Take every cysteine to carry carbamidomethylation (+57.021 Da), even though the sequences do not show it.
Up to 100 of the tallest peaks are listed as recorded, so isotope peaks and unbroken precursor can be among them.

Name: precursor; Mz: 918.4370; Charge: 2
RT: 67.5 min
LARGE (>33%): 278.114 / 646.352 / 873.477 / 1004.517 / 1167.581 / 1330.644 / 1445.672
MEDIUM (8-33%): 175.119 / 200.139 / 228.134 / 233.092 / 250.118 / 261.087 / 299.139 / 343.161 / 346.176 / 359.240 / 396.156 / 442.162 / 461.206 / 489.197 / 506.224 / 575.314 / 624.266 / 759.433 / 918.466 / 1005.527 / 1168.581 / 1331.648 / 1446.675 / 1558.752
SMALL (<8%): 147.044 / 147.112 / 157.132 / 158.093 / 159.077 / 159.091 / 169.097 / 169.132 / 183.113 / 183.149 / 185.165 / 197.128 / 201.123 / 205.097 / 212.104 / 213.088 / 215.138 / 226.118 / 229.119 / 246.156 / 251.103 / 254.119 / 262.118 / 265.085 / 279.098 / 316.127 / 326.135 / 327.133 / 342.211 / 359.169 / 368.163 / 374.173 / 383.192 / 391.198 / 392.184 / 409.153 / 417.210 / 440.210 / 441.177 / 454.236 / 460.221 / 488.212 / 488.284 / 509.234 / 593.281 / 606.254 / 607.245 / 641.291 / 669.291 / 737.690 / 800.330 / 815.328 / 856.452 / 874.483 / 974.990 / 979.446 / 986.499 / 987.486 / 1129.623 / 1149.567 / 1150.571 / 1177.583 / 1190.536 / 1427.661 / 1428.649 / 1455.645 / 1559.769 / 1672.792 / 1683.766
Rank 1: YNIDYYMNLASELAR
How sure: 0.99
Competing matches: n/a
Formula: C82H122N20O26S
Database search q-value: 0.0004
Observed mass: 1834.859 Da
Identified fragments: 158.09 is y1-NH3; 159.08 is int(AS); 175.12 is y1; 200.14 is int(NI-CO); 201.12 is int(ID-CO); 228.13 is int(NI); 229.12 is int(ID); 246.16 is y2; 250.12 is a2; 251.10 is int(DY-CO); 261.09 is b2-NH3; 278.11 is b2; 279.10 is int(DY); 299.14 is int(YY-CO); 327.13 is int(YY); 342.21 is y3-NH3; 343.16 is int(NID); 359.24 is y3; 374.17 is b3-NH3; 391.20 is b3; 392.18 is int(IDY); 409.15 is int(YMN); 442.16 is int(DYY); 488.21 is b4-H2O; 488.28 is y4; 489.20 is b4-NH3; 506.22 is b4; 575.31 is y5; 641.29 is a5; 646.35 is y6; 669.29 is b5; 759.43 is y7; 815.33 is b6-NH3; 856.45 is y8-NH3; 873.48 is y8; 874.48 is y8 M+1; 986.50 is y9-H2O; 987.49 is y9-NH3; 1004.52 is y9; 1005.53 is y9 M+1; 1149.57 is y10-H2O; 1150.57 is y10-H2O M+1; 1167.58 is y10; 1168.58 is y10 M+1; 1330.64 is y11; 1331.65 is y11 M+1; 1427.66 is y12-H2O; 1428.65 is y12-NH3; 1445.67 is y12; 1446.68 is y12 M+1; 1558.75 is y13; 1672.79 is y14

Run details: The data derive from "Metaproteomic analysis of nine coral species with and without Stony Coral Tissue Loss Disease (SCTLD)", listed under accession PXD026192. Recorded for this sample: organism: Dichocoenia stokesii; material: coral nubbin (tissue with skeleton). Digestion: trypsin. MS instrument: Orbitrap Fusion Lumos.